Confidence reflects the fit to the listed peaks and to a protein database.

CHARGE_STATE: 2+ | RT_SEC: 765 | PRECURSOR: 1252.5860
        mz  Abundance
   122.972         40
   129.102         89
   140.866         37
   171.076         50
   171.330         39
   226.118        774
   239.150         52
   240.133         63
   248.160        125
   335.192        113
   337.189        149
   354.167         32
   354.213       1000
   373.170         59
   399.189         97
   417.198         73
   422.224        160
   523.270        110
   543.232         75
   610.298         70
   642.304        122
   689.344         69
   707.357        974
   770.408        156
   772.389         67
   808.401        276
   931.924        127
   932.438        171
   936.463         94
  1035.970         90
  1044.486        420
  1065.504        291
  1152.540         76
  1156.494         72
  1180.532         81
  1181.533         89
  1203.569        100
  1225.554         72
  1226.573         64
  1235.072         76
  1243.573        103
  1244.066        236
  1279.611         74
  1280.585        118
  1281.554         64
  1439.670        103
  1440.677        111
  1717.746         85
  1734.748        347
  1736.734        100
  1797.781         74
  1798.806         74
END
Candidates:
1. VTSEPQKPNEDVDEQTPSTSSTK, probability 99%
Modified residues: none
Elemental formula: C102H166N28O45
Precursor mass error: +0.5 ppm
Matched intensity: 82%
Bonds covered: 15 of 22
Neutral mass: 2503.157 Da
Assigned peaks:
| m/z | ion |
|---|---|
| 129.102 | y1-H2O+ |
| 226.118 | int(PQ) |
| 248.160 | y2+ |
| 335.192 | y3+ |
| 354.213 | int(PQK) |
| 373.170 | int(PSTS) |
| 399.189 | b4-H2O+ |
| 417.198 | b4+ |
| 422.224 | y4+ |
| 523.270 | y5+ |
| 610.298 | y6+ |
| 642.304 | b6+ |
| 689.344 | y7-H2O+ |
| 707.357 | y7+ |
| 770.408 | b7+ |
| 808.401 | y8+ |
| 931.924 | y17++ |
| 936.463 | y9+ |
| 1035.970 | y19-NH3++ |
| 1044.486 | y19++ |
| 1065.504 | y10+ |
| 1152.540 | y21++ |
| 1180.532 | y11+ |
| 1181.533 | y11+ isotope |
| 1225.554 | b11+ |
| 1243.573 | precursor-H2O++ |
| 1244.066 | precursor-NH3++ |
| 1279.611 | y12+ |
| 1439.670 | b13+ |
| 1440.677 | b13+ isotope |
| 1717.746 | y16-NH3+ |
| 1734.748 | y16+ |
| 1797.781 | b16+ |

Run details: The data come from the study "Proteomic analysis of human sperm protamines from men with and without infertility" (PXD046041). Species: Homo sapiens. Recorded for this sample: material: sperm; extract: acid-extracted protamines, gel bands of protamine 1 and 2. Proteins were proteolysed with trypsin. Run on Orbitrap Fusion Lumos.